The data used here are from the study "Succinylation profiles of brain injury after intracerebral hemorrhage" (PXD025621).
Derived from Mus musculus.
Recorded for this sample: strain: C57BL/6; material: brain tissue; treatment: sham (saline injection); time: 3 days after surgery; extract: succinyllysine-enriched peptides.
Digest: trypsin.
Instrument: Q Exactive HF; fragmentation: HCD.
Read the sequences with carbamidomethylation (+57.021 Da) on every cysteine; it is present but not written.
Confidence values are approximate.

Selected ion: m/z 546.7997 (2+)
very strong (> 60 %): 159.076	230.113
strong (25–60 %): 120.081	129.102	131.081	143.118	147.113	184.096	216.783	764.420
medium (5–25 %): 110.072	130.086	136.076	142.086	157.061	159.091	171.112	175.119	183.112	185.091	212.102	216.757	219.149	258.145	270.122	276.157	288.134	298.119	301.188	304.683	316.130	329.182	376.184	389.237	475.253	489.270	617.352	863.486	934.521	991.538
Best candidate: TGAVFK[Succinyl]LEK (90%)
Calculated monoisotopic mass: 1091.5863 Da
Precursor mass error: -1.3 ppm
Share of listed intensity explained: 71%
Bond coverage: 8 of 8
Protein: Quinone oxidoreductase-like protein 2 (Cryzl2, Q3UNZ8)
Protein positions: 320-328
Protein's organism: Mus musculus
Neutral mass: 1091.585 Da
Termini: one end was not made by the enzyme
Residues the ladder does not order: none
Peak identities: 159.076 b2, 230.113 b3, 764.420 y5, 129.102 y1-H2O, 131.081 a2, 120.081 immonium F, 143.118 internal-AV-CO, 147.113 y1, 389.237 y3, 376.184 internal-FK[Succinyl], 617.352 y4, 130.086 y1-NH3, 863.486 y6, 171.112 internal-AV, 258.145 y2-H2O, 475.253 internal-VFK[Succinyl], 489.270 internal-FK[Succinyl]L, 301.188 a4, 276.157 y2, 991.538 y8, 212.102 b3-H2O, 934.521 y7, 329.182 b4